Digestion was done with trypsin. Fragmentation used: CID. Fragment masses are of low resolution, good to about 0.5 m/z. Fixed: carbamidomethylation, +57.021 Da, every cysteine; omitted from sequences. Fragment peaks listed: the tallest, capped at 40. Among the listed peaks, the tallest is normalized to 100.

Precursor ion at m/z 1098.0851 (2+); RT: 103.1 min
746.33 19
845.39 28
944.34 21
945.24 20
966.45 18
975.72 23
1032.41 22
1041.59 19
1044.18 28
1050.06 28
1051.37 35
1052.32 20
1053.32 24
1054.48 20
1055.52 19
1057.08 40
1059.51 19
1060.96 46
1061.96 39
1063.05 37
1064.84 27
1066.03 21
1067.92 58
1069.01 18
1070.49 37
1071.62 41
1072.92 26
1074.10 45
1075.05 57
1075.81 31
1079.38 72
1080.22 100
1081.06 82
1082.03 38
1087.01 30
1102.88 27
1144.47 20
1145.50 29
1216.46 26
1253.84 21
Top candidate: LLAADSDFFASLVVDAVQSVK, good, 90%
PTMs: none
Theoretical neutral mass: 2194.1522 Da
Error: +1.6 ppm
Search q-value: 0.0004
Precursor neutral mass: 2194.156 Da
Interpreted peaks: y7 at 746.33, y8 at 845.39, y9 at 944.34, y20 2+ at 1041.59, b10 at 1051.37, b10 M+1 at 1052.32, y11 at 1144.47